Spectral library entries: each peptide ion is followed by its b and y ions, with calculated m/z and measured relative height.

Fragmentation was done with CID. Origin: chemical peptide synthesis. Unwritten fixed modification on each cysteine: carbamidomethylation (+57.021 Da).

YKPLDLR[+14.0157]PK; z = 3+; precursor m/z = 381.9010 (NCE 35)
244.166 3 y2
264.187 100 y4²⁺
292.166 11 b2
414.282 1 y3
426.769 76 y7²⁺
450.769 2 b7²⁺
490.816 2 y8²⁺
527.366 2 y4
617.329 27 b5
642.393 4 y5

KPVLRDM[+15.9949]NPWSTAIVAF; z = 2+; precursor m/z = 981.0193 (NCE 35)
438.307 1 b4
594.409 2 b5
627.327 1 b10²⁺
670.843 1 b11²⁺
709.436 8 b6
721.366 2 b12²⁺
756.885 19 b13²⁺
762.369 1 y13²⁺
813.427 43 b14²⁺
856.471 2 b7
862.961 61 b15²⁺
868.445 1 y15²⁺
898.480 100 b16²⁺
970.514 5 b8
991.525 1 y9
1253.646 6 b10
1340.678 2 b11
1441.726 1 b12
1512.763 2 b13
1625.847 1 b14
1735.884 1 y15

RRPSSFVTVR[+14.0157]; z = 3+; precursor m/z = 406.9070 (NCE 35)
157.108 6 b2²⁺
189.135 41 y1
195.129 3 y3²⁺
205.635 2 b3²⁺
244.663 4 y4²⁺
249.151 4 b4²⁺
288.203 13 y2
292.667 14 b5²⁺
313.210 10 b2
318.197 3 y5²⁺
361.713 7 y6²⁺
366.201 8 b6²⁺
389.251 100 y3
415.735 30 b7²⁺
453.756 6 y8²⁺
466.259 44 b8²⁺
488.319 43 y4
497.294 5 b4
515.793 53 b9²⁺
584.326 2 b5
635.388 13 y5
722.420 4 y6
809.452 2 y7
906.504 7 y8

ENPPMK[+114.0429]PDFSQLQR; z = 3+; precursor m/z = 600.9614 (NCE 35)
208.634 2 y3²⁺
244.093 12 b2
303.178 10 y2
316.180 4 y5²⁺
389.714 6 y6²⁺
416.262 13 y3
495.754 100 y8²⁺
544.320 13 y4
569.239 6 b5
585.766 2 b9²⁺
616.823 25 y9²⁺
631.352 13 y5
682.343 6 y10²⁺
693.311 2 b11²⁺
730.869 42 y11²⁺
778.421 10 y6
779.396 94 y12²⁺
811.377 2 b6
990.500 10 y8

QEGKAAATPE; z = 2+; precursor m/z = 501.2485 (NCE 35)
245.113 75 y2
258.108 1 b2
346.161 36 y3
417.198 7 y4
427.722 2 b9²⁺
437.219 8 y9²⁺
443.225 3 b4
488.235 2 y5
514.262 2 b5
559.272 2 y6
585.299 11 b6
656.336 37 b7
687.367 5 y7
744.389 6 y8
757.384 100 b8
873.431 2 y9

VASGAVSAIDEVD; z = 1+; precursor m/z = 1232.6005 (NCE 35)
485.272 4 b6
572.304 2 b7
590.267 2 y5
643.341 7 b8
748.336 11 y7
756.425 15 b9
847.404 3 y8
871.452 12 b10
975.463 2 y10
1000.495 52 b11
1062.495 5 y11
1099.563 100 b12

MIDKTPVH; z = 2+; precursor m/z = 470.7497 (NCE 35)
156.077 29 y1
244.631 4 b4²⁺
245.132 17 b2
255.145 2 y2
291.174 2 y5²⁺
348.687 16 y6²⁺
352.198 14 y3
360.159 14 b3
393.215 1 b7²⁺
405.229 18 y7²⁺
453.246 34 y4
488.254 8 b4
581.341 15 y5
589.301 9 b5
696.367 100 y6
785.423 44 b7
809.452 12 y7

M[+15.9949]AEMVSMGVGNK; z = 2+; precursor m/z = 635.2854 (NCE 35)
219.080 13 b2
261.156 3 y2
318.177 22 y3
348.122 28 b3
396.208 1 y8²⁺
417.246 8 y4
461.728 2 y9²⁺
474.267 25 y5
479.163 22 b4
526.249 5 y10²⁺
561.768 3 y11²⁺
578.231 43 b5
605.308 23 y6
665.263 9 b6
692.340 100 y7
791.408 46 y8
796.304 7 b7
853.325 7 b8
922.448 51 y9
952.394 18 b9
1009.415 11 b10
1051.491 31 y10
1122.528 9 y11
1123.458 9 b11

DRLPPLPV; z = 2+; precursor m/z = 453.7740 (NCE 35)
215.139 74 y2
385.219 4 b3
395.235 17 b7²⁺
522.329 4 y5
635.413 1 y6
692.409 100 b6

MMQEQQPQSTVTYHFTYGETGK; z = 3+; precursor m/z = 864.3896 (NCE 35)
391.147 2 b3
520.189 5 b4
648.248 8 b5
652.301 5 y11²⁺
654.309 2 y6
701.836 2 y12²⁺
752.359 3 y13²⁺
755.357 2 y7
776.307 14 b6
795.875 6 y14²⁺
902.425 3 y8
908.431 100 y16²⁺
972.460 21 y17²⁺
1001.418 1 b8
1036.490 14 y18²⁺
1039.484 2 y9
1101.011 29 y19²⁺
1143.993 1 b19²⁺
1165.040 14 y20²⁺
1202.548 2 y10
1230.560 3 y21²⁺
1303.595 2 y11

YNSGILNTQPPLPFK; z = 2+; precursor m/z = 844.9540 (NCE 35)
278.114 1 b2
365.146 1 b3
391.234 32 y3
535.251 5 b5
601.371 3 y5
648.335 7 b6
698.424 100 y6
706.401 8 y13²⁺
762.378 5 b7
763.422 2 y14²⁺
826.482 14 y7
863.426 1 b8
927.530 14 y8
991.484 27 b9
1041.573 30 y9
1154.657 40 y10
1267.741 3 y11
1298.674 35 b12
1324.762 4 y12
1411.794 6 y13
1542.795 4 b14

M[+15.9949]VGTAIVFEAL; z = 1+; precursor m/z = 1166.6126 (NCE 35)
476.217 1 b5
578.318 3 y5
589.301 12 b6
688.370 24 b7
691.403 4 y6
762.440 3 y7
835.438 15 b8
863.487 2 y8
920.509 8 y9
964.481 49 b9
1019.577 2 y10
1035.518 100 b10

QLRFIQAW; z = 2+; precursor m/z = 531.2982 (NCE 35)
205.097 100 y1
242.150 9 b2
273.163 1 b4²⁺
276.134 51 y2
329.705 4 b5²⁺
393.735 10 b6²⁺
398.251 11 b3
404.193 16 y3
410.727 6 y6²⁺
429.253 39 b7²⁺
467.269 8 y7²⁺
517.277 21 y4
545.319 4 b4
658.404 32 b5
664.345 5 y5
786.462 43 b6
820.446 9 y6
857.499 88 b7
933.531 3 y7